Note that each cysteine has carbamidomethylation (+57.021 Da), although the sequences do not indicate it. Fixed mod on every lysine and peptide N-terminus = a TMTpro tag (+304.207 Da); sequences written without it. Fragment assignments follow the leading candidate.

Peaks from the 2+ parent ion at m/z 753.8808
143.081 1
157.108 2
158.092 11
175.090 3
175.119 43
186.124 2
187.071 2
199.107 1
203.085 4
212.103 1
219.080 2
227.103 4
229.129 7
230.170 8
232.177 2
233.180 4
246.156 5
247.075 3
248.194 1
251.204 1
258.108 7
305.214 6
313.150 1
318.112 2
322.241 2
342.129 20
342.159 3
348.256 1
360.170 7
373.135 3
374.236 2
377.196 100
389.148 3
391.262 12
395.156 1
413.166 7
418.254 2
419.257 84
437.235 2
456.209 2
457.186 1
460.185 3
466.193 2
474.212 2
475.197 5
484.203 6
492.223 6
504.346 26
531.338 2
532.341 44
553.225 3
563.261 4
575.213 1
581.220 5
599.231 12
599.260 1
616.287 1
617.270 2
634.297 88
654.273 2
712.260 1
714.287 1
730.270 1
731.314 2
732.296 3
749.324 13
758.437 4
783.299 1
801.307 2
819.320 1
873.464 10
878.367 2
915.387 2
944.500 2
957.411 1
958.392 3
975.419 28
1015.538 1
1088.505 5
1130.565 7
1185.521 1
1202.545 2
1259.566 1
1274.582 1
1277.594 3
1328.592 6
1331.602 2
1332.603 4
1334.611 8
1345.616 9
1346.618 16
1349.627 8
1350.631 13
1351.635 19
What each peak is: {"y1 +R": 175.119, "y2 +A": 246.156, "y3 +M": 377.196, "y4 +D": 492.223, "y5 +A": 563.261, "y6 +A": 634.297, "y7 +D": 749.324, "y8 +E": 878.367, "y9 +P": 975.419, "y10 +I": 1088.505, "b1 +N": 419.257, "b2 +I": 532.341, "b4 +PE": 758.437, "b5 +D": 873.464, "b6 +A": 944.500, "b7 +A": 1015.538, "b8 +D": 1130.565, "y1-H2O": 157.108, "y1-NH3": 158.092, "y2-NH3": 229.129, "y3-NH3": 360.170, "y4-H2O": 474.212, "y4-NH3": 475.197, "y6-H2O": 616.287, "y6-NH3": 617.270, "y7-H2O": 731.314, "y7-NH3": 732.296, "y9-H2O": 957.411, "y9-NH3": 958.392, "a1": 391.262, "a2": 504.346, "int AA": 143.081, "int MA-CO": 175.090, "int DA": 187.071, "int PE-CO": 199.107, "int MA": 203.085, "int DM-CO": 219.080, "int PE": 227.103, "int DM": 247.075, "int DAA": 258.108, "int ADM": 318.112, "int PED": 342.129, "int DAAD": 373.135, "int AADM": 389.148, "int PEDA": 413.166, "int PEDAA": 484.203, "int PEDAAD": 599.231, "intact tag": 305.214}
Peptide: NIPEDAADMAR
Match confidence: 99%
Also possible: -
Modifications: only the fixed ones | Chemical formula: C56[13C]7H104N16[15N]2O22S | Share of listed intensity explained: 80% | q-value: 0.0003 | Protein: Bifunctional purine biosynthesis protein ATIC (Atic, O35567) | Taxon: Rattus norvegicus | Order not fixed by the main ion series: none

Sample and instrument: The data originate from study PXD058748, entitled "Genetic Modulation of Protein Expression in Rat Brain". Sample from Rattus norvegicus. Recorded for this sample: material: whole brain. Enzyme used for proteolysis: trypsin. Instrument: Orbitrap Fusion (fragmentation by HCD).